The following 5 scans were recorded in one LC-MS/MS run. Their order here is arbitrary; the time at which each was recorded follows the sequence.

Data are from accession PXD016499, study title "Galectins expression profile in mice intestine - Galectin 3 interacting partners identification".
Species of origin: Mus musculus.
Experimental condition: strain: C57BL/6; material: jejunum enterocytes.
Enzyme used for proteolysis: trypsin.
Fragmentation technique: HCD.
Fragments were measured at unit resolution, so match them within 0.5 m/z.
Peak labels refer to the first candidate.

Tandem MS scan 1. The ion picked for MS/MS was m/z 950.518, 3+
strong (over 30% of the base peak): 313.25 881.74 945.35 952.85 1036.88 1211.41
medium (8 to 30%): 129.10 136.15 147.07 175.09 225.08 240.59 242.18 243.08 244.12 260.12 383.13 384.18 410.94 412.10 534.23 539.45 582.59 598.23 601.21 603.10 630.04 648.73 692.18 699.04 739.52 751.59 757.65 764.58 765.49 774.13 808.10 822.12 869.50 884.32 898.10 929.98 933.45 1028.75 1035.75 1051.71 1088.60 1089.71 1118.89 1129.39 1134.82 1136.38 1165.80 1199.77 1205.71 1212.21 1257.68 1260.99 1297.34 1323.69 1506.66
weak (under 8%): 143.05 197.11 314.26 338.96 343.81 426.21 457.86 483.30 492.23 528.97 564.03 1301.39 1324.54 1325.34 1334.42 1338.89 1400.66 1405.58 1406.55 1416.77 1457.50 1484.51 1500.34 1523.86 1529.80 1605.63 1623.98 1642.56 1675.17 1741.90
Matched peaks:
ion	m/z
y1 +R	175.09
y9	1035.75
y10 +T	1136.38
y16++	881.74
b2 +AA	143.05
b3 +V	242.18
b4 +A	313.25
b5 +V	412.10
b11	1088.60
b13++ +AV	630.04
b15++ +LR	764.58
b16++ +D	822.12
b22++	1129.39
y17-H2O++	929.98
immonium Y	136.15
b11 13C	1089.71
Putative peptide: AAVAVPNRPPDAVLRDATSLNQAALYR, firm, 99%
Eluted at 62.4 min

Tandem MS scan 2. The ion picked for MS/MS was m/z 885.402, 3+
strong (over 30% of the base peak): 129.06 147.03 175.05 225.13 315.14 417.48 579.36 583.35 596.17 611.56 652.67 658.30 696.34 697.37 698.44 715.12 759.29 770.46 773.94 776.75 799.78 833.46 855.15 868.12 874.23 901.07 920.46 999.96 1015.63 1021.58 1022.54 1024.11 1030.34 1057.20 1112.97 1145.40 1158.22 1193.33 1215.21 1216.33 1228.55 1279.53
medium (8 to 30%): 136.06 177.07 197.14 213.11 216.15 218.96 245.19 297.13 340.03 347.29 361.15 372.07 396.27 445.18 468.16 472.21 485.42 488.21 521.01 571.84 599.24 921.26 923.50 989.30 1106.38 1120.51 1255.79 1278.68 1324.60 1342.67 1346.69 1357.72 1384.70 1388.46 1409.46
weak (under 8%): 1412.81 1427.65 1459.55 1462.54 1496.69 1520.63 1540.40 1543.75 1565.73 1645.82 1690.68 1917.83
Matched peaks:
ion	m/z
y1 +R	175.05
y5	583.35
y6 +L	696.34
y7 +H	833.46
y7++	417.48
y8 +S	920.46
y9 +T	1021.58
y10 +V	1120.51
y12 +SA	1278.68
y14 +SM	1496.69
y18+++	658.30
y19++ +S	1030.34
y21++ +QQ	1158.22
b2 +SH	225.13
b3 +D	340.03
b4 +Q	468.16
b16++	868.12
b11-NH3	1228.55
a2	197.14
immonium Y	136.06
y8 13C	921.26
y9 13C	1022.54
Putative peptide: SHDQQSQAEFSMSAVTSHLSGTYR, firm, 99%
Eluted at 47.6 min

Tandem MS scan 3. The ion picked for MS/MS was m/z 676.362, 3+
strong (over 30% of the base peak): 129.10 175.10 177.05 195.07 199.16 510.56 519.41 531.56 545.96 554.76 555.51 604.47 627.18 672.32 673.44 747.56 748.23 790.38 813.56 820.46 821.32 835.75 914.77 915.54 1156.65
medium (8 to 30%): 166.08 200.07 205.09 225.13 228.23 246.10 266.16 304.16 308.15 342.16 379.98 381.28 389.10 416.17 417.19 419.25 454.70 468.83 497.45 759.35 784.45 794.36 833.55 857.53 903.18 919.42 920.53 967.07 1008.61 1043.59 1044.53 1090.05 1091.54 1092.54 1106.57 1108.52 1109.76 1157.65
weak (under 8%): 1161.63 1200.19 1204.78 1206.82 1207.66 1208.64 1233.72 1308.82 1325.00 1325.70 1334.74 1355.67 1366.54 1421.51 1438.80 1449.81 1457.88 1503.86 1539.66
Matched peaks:
ion	m/z
y1 +R	175.10
y2 +A	246.10
y4 +AV	416.17
y5++ +D	266.16
y8 +FAA	820.46
y9 +V	919.42
y11 +TA	1091.54
y16++	857.53
y17++ +D	914.77
b2 +VV	199.16
b7++	419.25
b8++ +V	468.83
b9++ +T	519.41
b10 +A	1108.52
b10++	554.76
b11 +V	1207.66
b11++	604.47
y2-H2O	228.23
y8 13C	821.32
y11 13C	1092.54
b11 13C	1208.64
Putative peptide: VVDTRHEVTAVFAADAVAR, firm, 99%
Eluted at 42.5 min

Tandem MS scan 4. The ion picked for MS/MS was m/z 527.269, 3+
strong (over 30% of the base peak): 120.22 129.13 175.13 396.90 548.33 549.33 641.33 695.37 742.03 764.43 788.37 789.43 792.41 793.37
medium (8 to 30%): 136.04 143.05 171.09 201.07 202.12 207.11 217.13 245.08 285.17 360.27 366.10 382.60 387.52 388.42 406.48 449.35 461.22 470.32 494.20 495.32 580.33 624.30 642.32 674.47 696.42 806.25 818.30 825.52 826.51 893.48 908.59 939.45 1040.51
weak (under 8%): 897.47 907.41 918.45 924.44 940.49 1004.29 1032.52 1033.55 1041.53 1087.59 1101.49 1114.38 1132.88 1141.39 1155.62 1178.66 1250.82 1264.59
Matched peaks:
ion	m/z
y1 +R	175.13
y3 +GK	360.27
y4 +T	461.22
y5 +S	548.33
y6 +F	695.37
y7 +P	792.41
y7++	396.90
y8 +F	939.45
y8++	470.32
b4	494.20
b5 +F	641.33
b6 +F	788.37
b8 +PF	1032.52
y2-H2O	285.17
b5-NH3	624.30
immonium F	120.22
immonium Y	136.04
y5 13C	549.33
b5 13C	642.32
y6 13C	696.42
b6 13C	789.43
y7 13C	793.37
y8 13C	940.49
b8 13C	1033.55
Putative peptide: KSDYFFPFSTGKR, firm, 99%
Eluted at 36.2 min

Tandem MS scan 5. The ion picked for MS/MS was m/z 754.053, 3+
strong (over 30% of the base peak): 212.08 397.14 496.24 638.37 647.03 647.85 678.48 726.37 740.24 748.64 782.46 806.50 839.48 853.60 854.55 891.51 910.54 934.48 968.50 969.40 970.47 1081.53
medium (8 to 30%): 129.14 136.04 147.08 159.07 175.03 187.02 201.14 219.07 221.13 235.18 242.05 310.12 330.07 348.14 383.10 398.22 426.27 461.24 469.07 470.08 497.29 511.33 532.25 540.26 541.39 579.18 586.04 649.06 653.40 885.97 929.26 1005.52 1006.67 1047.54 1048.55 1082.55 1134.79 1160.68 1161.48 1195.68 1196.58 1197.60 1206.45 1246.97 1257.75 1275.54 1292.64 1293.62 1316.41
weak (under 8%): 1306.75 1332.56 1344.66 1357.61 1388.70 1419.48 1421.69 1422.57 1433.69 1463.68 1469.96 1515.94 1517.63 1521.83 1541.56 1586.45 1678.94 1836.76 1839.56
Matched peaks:
ion	m/z
y1 +K	147.08
y2 +Y	310.12
y3 +S	397.14
y4 +V	496.24
y6 +MI	740.24
y7 +L	853.60
y8 +G	910.54
y10 +GN	1081.53
y11 +N	1195.68
y12 +P	1292.64
y12++	647.03
y13 +E	1421.69
b2 +SV	187.02
b7	726.37
b8 +I	839.48
b9 +E	968.50
y1-H2O	129.14
y10-H2O++	532.25
b10-H2O	1047.54
b13-H2O	1332.56
a2	159.07
immonium Y	136.04
b9 13C	969.40
b10-H2O 13C	1048.55
y11 13C	1196.58
Putative peptide: SVPHYAAIEPNGNGLMIVSYK, firm, 99%
Eluted at 61.8 min